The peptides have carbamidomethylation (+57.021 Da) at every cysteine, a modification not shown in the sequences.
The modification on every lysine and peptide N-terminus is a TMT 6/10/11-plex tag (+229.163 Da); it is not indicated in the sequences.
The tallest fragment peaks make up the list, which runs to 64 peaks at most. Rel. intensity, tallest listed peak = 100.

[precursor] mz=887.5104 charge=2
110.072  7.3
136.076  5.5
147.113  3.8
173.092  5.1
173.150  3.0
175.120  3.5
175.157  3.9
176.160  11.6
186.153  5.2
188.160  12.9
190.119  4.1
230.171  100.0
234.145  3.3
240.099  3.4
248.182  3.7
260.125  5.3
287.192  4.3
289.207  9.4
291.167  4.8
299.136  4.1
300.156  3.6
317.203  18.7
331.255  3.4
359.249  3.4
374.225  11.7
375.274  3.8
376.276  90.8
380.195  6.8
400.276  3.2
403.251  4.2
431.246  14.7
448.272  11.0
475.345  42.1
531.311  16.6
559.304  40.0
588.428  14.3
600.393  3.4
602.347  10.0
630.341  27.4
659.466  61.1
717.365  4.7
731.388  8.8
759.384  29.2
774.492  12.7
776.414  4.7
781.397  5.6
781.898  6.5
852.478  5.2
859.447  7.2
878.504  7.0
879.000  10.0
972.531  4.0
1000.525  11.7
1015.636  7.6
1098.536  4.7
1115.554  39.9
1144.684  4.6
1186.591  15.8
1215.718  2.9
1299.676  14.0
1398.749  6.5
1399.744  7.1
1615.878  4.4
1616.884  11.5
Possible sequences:
1) SGGQAEQLDALVK [secure]
Monoisotopic mass: 1773.0038 Da
Matched intensity: 79%
Protein: Glutaredoxin-related protein 5, mitochondrial (Glrx5, Q80Y14)
Residues: 34-46
Neutral mass: 1773.006 Da
Peptide ends: one end was not made by the enzyme
Residues whose order the peaks leave open: Q7-L8
Ions assigned: 230.171 whole tag; 289.207 a1; 300.156 int LDA; 317.203 b1; 359.249 y1-NH3; 374.225 b2; 376.276 y1; 403.251 a3; 431.246 b3; 475.345 y2; 531.311 a4; 559.304 b4; 588.428 y3; 602.347 a5; 630.341 b5; 659.466 y4; 731.388 a6; 759.384 b6; 774.492 y5; 878.504 precursor-H2O++; 879.000 precursor-NH3++; 972.531 a8; 1000.525 b8; 1015.636 y7; 1098.536 b9-NH3; 1115.554 b9; 1144.684 y8; 1186.591 b10; 1215.718 y9; 1299.676 b11; 1398.749 b12; 1399.744 b12 isotope

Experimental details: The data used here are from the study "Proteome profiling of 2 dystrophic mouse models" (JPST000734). Source organism: Mus musculus. Experimental condition: strain: C57BL/6 background; material: tibialis anterior muscle; health: mixed: healthy and Duchenne muscular dystrophy models; time: 16 weeks of age; multiplexed genotypes: wild type, mdx, mdx52 (3 mice each); fraction: IEF fraction 41. Protease: trypsin. Spectra were acquired by HCD fragmentation; the instrument was Q Exactive.